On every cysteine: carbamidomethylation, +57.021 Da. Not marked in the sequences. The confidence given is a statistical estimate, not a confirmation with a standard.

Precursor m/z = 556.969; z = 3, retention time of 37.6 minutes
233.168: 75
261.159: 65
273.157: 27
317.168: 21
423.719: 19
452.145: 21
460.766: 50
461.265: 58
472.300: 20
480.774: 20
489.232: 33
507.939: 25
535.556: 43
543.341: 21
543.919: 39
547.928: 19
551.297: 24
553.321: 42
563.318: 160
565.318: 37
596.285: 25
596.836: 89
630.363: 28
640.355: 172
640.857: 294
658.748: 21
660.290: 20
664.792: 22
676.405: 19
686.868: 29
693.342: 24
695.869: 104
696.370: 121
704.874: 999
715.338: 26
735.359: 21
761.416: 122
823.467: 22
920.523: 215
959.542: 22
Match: FIESSGKPFLPFATK, probability 99%
Mods: none; Measured neutral mass: 1667.885 Da
Peak identities:
233.168: 75 = a2
261.159: 65 = b2
273.157: 27 = y5-H2O++
317.168: 21 = unknown
423.719: 19 = b8++
452.145: 21 = unknown
460.766: 50 = y8++
461.265: 58 = y8++ M+1
472.300: 20 = unknown
480.774: 20 = unknown
489.232: 33 = unknown
507.939: 25 = unknown
535.556: 43 = unknown
543.341: 21 = unknown
543.919: 39 = unknown
547.928: 19 = unknown
551.297: 24 = prec-NH3+++
553.321: 42 = y10++
563.318: 160 = y5
565.318: 37 = unknown
596.285: 25 = unknown
596.836: 89 = y11++
630.363: 28 = unknown
640.355: 172 = y12++
640.857: 294 = unknown
658.748: 21 = unknown
660.290: 20 = unknown
664.792: 22 = unknown
676.405: 19 = y6
686.868: 29 = unknown
693.342: 24 = unknown
695.869: 104 = y13-H2O++
696.370: 121 = y13-NH3++
704.874: 999 = y13++
715.338: 26 = unknown
735.359: 21 = unknown
761.416: 122 = y14++
823.467: 22 = y7
920.523: 215 = y8
959.542: 22 = unknown

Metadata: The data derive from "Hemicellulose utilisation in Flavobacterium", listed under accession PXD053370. Origin (species): Flavobacterium sp. F52. Digested with trypsin. Acquired on Orbitrap Fusion.